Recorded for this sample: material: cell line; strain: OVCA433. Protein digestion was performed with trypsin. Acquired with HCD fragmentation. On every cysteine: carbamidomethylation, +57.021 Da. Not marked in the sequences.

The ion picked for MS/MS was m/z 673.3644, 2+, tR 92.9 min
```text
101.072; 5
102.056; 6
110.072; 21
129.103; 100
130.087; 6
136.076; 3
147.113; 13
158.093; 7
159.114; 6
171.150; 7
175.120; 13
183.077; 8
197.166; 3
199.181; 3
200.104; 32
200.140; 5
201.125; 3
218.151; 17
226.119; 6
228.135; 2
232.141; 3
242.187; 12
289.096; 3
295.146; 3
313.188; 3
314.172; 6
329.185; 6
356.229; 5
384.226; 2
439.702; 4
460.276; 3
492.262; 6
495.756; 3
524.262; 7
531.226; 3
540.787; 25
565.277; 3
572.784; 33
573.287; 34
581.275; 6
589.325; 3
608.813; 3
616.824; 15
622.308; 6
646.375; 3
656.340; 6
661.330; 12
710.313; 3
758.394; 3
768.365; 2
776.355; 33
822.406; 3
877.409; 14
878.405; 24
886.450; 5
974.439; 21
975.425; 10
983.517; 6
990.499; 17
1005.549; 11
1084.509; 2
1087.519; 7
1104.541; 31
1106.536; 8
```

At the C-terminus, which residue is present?
Lysine, K.

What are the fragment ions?
m/z 147.113: y1 +K
m/z 218.151: y2 +A
m/z 460.276: y4 +LE
m/z 589.325: y5 +E
m/z 877.409: y7 +CQ
m/z 990.499: y8 +L
m/z 495.756: y8++
m/z 1104.541: y9 +N
m/z 616.824: y10++ +K
m/z 242.187: b2 +IK
m/z 356.229: b3 +N
m/z 886.450: b7
m/z 129.103: y1-H2O
m/z 130.087: y1-NH3
m/z 200.140: y2-H2O
m/z 201.125: y2-NH3
m/z 329.185: y3-H2O
m/z 1087.519: y9-NH3
m/z 314.172: int(LEA)
m/z 531.226: int(LCQE)
m/z 101.072: immonium Q
m/z 102.056: immonium E

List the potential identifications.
{"IKNLCQELEAK": "99%"}

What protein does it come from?
Rho GTPase-activating protein 18 (ARHGAP18, Q8N392), residues 373 to 383.